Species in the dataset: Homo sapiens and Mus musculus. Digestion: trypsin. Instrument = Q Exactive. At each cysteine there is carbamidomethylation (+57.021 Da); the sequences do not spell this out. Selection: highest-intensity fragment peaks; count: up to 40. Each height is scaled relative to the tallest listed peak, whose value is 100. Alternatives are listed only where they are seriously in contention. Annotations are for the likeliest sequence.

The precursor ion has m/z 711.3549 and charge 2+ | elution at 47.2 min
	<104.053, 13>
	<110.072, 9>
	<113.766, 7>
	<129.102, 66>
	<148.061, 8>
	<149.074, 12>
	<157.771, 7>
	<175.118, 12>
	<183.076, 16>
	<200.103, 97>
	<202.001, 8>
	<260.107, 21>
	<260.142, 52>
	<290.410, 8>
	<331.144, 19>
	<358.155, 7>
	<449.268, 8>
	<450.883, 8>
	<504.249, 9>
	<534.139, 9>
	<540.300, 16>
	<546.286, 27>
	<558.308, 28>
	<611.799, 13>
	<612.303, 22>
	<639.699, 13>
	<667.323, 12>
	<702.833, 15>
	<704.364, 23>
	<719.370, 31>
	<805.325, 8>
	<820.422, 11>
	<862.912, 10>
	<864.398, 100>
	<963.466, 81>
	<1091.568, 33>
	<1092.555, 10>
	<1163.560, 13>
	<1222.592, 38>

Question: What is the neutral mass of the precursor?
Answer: With 1.00728 as the proton mass, (m/z − 1.00728) × 2 = 1420.695 Da.

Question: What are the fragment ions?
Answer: y1 175.12 | y4 504.25 | y6 704.36 | y7 864.40 | y8 963.47 | y9 1091.57 | y9^2 546.29 | y10 1222.59 | y10^2 611.80 | b2 200.10 | b3 331.14 | b5 558.31 | y11-NH3^2 667.32 | b2-NH3 183.08 | b5-H2O 540.30 | prec-NH3^2 702.83 | internal QM 260.11 | internal MK 260.14 | M immonium 104.05

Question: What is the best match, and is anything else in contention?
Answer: AQMKVCSLSNQR
Assignment confidence: 99%

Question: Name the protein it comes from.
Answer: Protein ITPRID2 (ITPRID2, P28290, Homo sapiens), residues 698 to 709.

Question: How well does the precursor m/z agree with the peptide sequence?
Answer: The calculated m/z comes out at 711.3530, for an error of +2.6 ppm.